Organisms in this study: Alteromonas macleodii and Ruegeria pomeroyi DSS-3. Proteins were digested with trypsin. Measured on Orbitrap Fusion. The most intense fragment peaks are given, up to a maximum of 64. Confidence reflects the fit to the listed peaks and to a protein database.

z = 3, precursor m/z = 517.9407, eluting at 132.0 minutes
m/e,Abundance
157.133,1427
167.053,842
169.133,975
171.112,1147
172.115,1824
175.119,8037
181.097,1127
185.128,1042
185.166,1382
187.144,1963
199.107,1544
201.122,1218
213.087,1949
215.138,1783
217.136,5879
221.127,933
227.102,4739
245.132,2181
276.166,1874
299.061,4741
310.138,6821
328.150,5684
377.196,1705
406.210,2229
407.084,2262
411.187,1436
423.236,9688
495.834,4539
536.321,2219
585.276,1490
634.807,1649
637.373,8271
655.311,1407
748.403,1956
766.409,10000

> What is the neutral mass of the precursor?
M = (m/z − 1.00728) × 3 = 1550.800 Da.

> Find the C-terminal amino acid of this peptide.
The residue is arginine (R).

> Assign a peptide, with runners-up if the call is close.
{"MLTPETIETLFTR": "confident, 99%"}

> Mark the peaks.
171.112 TP-CO internal
175.119 y1
181.097 TP-H2O internal
187.144 LT-CO internal
199.107 TP internal
215.138 LT internal
217.136 a2
227.102 PE internal
245.132 b2
276.166 y2
310.138 TPE-H2O internal
328.150 TPE internal
406.210 y3-NH3
423.236 y3
536.321 y4
637.373 y5
655.311 b6-H2O
748.403 y6-H2O
766.409 y6

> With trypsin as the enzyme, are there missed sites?
No missed sites.

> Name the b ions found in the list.
b2.

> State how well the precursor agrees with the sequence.
The error is -0.7 ppm relative to the theoretical m/z of 517.9411.

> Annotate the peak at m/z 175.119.
The peak at m/z 175.119 comes from y1, that is, the last residue (R), charge 1+.